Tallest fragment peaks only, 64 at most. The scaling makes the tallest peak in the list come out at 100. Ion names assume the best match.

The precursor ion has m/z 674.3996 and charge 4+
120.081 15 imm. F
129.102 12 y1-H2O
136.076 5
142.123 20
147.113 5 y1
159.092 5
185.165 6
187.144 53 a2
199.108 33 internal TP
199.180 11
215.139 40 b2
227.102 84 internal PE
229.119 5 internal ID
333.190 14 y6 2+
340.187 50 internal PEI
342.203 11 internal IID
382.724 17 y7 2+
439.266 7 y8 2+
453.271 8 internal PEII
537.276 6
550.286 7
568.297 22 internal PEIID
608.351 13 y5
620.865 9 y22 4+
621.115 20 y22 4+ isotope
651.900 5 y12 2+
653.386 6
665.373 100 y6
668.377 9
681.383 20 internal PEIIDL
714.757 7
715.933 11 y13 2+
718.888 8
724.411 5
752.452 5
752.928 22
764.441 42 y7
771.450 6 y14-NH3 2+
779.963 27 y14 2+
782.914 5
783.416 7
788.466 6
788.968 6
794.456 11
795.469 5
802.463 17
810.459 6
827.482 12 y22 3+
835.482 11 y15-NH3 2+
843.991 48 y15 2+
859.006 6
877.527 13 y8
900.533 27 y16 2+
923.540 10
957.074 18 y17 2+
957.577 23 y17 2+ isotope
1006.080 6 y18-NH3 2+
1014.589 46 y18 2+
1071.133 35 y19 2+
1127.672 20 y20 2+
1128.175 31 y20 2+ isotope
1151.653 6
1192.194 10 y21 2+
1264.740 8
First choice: ITPEIIDLIQQQRLGVLVGGTRFK [0.99]
Mods: none; Formula: C122H208N34O34; Precursor error: +3.7 ppm; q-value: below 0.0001; Protein match: Engulfment and cell motility protein 1 (LOC113497273, A0A7E5VW33); Organism: Trichoplusia ni; Neutral mass: 2693.569 Da; Stretches of unproven order: I1-T2, R13-V16, G20-F23

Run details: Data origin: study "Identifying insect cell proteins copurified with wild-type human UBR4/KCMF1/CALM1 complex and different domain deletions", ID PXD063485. The sample was taken from Trichoplusia ni. For digestion, trypsin was used. Spectra from Orbitrap Exploris 480, fragmentation method HCD.